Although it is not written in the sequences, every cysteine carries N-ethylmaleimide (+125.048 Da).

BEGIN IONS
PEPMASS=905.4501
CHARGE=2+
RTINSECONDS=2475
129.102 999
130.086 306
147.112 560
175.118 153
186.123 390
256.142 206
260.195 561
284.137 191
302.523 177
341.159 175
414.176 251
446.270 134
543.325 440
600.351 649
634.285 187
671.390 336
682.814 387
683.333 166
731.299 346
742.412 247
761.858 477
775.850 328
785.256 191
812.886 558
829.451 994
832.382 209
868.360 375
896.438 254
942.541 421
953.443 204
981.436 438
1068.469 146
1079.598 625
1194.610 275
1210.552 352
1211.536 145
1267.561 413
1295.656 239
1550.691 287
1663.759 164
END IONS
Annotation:
y1-H2O	129.102
y1-NH3	130.086
y1	147.112
b2	186.123
internal PW-CO	256.142
y2	260.195
internal PW	284.137
internal GPW	341.159
b3	414.176
y3	446.270
y4	543.325
y5	600.351
b12++	634.285
y6	671.390
b13++	682.814
b6	731.299
y7	742.412
b14++	775.850
y14++	812.886
y8	829.451
b15++	832.382
b7	868.360
p-H2O++	896.438
y9	942.541
a8	953.443
b8	981.436
b9	1068.469
y10	1079.598
y11	1194.610
b11	1210.552
b12	1267.561
y12	1295.656
b14	1550.691
b15	1663.759
Plausible peptides: {"GKCTTDHISAAGPWLK": "confident, 99%"}
PTMs: only the fixed ones
Elemental formula: C80H124N22O24S
Calculated mass: 1808.8880 Da
Precursor error: -1.3 ppm
Explained intensity: 91%
Protein: Aconitate hydratase, mitochondrial (Aco2, Q9ER34)
Organism: Rattus norvegicus
Neutral mass: 1808.886 Da

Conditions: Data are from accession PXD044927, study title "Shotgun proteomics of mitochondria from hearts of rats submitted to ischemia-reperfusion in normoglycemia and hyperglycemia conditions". Sample organism: Rattus norvegicus. Proteins were proteolysed with trypsin. Data acquired on Q Exactive HF.